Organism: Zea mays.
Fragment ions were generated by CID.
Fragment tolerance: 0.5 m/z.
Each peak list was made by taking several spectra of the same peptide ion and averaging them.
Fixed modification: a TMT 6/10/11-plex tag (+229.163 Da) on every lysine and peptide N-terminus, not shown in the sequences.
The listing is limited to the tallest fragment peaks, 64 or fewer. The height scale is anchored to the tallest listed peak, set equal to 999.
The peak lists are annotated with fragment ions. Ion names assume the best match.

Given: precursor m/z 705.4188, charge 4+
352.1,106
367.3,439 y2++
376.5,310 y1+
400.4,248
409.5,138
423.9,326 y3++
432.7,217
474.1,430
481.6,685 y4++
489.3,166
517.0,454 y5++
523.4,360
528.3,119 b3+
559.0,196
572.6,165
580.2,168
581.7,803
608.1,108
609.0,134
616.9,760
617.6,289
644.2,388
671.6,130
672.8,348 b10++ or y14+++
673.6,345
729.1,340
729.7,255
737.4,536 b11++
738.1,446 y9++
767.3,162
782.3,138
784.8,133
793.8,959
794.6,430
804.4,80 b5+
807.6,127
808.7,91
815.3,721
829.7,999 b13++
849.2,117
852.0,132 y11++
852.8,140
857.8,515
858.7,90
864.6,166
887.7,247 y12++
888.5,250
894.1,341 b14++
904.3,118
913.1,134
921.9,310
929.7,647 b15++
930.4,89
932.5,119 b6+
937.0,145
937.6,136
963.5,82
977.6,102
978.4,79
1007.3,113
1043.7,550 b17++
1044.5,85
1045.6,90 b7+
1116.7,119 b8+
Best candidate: VQAYIQLADLELAEADIKK
Match confidence: very high
Elemental formula: C120[13C]12H219N26[15N]3O37
Monoisotopic mass: 2817.6460 Da
Explained intensity: 38%
Order taken from the database: V1-A3, Y4-I5, D9-L10, L12-A13